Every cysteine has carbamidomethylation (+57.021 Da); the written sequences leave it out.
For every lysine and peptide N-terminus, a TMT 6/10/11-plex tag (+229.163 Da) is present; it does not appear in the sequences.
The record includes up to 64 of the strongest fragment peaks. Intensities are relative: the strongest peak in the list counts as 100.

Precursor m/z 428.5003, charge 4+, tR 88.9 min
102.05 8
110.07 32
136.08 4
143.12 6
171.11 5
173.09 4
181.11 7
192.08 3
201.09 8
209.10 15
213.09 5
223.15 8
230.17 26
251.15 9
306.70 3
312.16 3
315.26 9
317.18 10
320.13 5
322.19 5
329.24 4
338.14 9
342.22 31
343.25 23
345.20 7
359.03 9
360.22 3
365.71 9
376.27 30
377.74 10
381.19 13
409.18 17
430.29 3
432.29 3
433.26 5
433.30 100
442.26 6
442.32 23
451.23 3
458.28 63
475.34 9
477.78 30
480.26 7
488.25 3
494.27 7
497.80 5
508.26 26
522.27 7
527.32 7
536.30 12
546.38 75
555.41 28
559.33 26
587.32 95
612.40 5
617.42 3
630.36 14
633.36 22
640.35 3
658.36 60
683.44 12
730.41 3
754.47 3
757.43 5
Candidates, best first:
- LDEAVAEAHLGK (prob. 99%)
Molecular formula: C70[13C]8H129N17[15N]2O23
Theoretical neutral mass: 1709.9718 Da
Mass error: +0.2 ppm
Intensity explained: 77%
Bonds covered: 11 of 11
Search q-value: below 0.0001
Protein match: S-adenosyl-L-homocysteine hydrolase NAD binding domain-containing protein (AHCY, A0ABI7Z0G6)
Position in protein: 398-409
Neutral mass: 1709.972 Da
Residues whose order the peaks leave open: none
Peak assignments:
102.05 8 imm. E
110.07 32 imm. H
136.08 4 none
143.12 6 AV-28 internal
171.11 5 AV internal
173.09 4 EA-28 internal
181.11 7 AH-28 internal
192.08 3 none
201.09 8 EA internal
209.10 15 AH internal
213.09 5 none
223.15 8 HL-28 internal
230.17 26 intact tag
251.15 9 HL internal
306.70 3 none
312.16 3 none
315.26 9 a1
317.18 10 none
320.13 5 EAH-18 internal
322.19 5 AHL internal
329.24 4 none
338.14 9 EAH internal
342.22 31 y4^2
343.25 23 b1
345.20 7 none
359.03 9 none
360.22 3 none
365.71 9 none
376.27 30 y1
377.74 10 y5^2
381.19 13 none
409.18 17 AEAH internal
430.29 3 a2
432.29 3 none
433.26 5 y6-18^2
433.30 100 y2
442.26 6 y6^2
442.32 23 none
451.23 3 EAHL internal
458.28 63 b2
475.34 9 none
477.78 30 y7^2
480.26 7 none
488.25 3 none
494.27 7 none
497.80 5 none
508.26 26 none
522.27 7 none
527.32 7 y8^2
536.30 12 none
546.38 75 y3
555.41 28 none
559.33 26 a3
587.32 95 b3
612.40 5 none
617.42 3 none
630.36 14 a4
633.36 22 none
640.35 3 b4-18
658.36 60 b4
683.44 12 y4
730.41 3 none
754.47 3 y5
757.43 5 b5

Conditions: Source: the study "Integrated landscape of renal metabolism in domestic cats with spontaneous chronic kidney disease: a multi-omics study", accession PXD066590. Species sampled: Felis catus. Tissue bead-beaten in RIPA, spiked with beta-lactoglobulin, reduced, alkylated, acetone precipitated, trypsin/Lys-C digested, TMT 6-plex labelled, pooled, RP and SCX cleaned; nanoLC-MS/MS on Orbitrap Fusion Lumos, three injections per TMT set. The peptides come from proteins digested with trypsin. The mass spectrometer used for acquisition was Orbitrap Fusion Lumos.